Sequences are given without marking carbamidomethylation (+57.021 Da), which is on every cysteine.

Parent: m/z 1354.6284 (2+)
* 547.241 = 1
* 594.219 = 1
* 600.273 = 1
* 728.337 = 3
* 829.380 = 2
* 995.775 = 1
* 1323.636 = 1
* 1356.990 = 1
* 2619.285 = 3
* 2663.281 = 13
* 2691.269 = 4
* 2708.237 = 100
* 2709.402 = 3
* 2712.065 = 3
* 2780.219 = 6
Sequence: VSMEM(ox)EGGSSTILLEEAVTQDFYR
Certainty: 30%
Runners-up: VSM(ox)EMEGGSSTILLEEAVTQDFYR - 30%
Measured neutral mass: 2707.242 Da
Matched peaks, taking the likeliest candidate: y_4 = 600.273, y_5 = 728.337, y_6 = 829.380, b_5 = 594.219, p = 2708.237

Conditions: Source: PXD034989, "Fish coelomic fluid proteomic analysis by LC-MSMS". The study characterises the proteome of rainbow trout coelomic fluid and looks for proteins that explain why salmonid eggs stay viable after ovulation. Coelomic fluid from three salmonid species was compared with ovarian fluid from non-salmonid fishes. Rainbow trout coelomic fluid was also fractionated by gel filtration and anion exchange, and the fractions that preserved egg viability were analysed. The protein sample was treated with trypsin for digestion. Recorded on timsTOF Pro.